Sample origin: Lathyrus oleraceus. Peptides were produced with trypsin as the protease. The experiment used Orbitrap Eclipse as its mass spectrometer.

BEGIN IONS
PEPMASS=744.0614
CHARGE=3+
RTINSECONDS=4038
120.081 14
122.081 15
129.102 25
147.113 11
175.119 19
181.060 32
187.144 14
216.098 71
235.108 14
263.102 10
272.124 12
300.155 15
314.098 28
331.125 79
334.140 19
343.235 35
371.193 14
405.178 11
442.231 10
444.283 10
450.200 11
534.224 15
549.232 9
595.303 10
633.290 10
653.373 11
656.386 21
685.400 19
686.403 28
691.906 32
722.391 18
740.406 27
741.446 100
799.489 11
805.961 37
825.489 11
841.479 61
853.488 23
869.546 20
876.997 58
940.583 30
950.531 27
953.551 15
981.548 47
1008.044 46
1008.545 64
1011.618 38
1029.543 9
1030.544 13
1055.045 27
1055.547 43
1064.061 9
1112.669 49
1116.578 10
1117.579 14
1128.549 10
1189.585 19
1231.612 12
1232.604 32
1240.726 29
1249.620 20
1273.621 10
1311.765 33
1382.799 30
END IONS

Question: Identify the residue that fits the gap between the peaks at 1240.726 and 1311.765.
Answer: The distance between the peaks is 71.039, which fits the residue mass of alanine (A), 71.037.

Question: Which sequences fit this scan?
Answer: SQDFAAEVAAQTAAKPVTTPVK
Chance of being right: 99%

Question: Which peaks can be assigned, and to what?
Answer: imm F 120.08 | y1-H2O 129.10 | y1 147.11 | b2 216.10 | int(DF-CO) 235.11 | int(DF) 263.10 | int(AAE) 272.12 | int(AEV) 300.16 | b3-NH3 314.10 | b3 331.13 | int(DFA) 334.14 | y3 343.24 | int(AAEV) 371.19 | int(DFAA) 405.18 | y4 444.28 | b5 549.23 | y13(2+) 656.39 | y14(2+) 691.91 | y7 741.45 | y16(2+) 805.96 | y17(2+) 841.48 | y8 869.55 | y18(2+) 877.00 | y9 940.58 | y19(2+) 950.53 | y20(2+) 1008.04 | y20(2+) isotope 1008.55 | y10 1011.62 | y11 1112.67 | y12 1240.73 | y13 1311.77 | y14 1382.80

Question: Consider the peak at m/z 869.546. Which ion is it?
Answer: The ion y8 accounts for m/z 869.546: the last 8 residues (KPVTTPVK), charge 1+.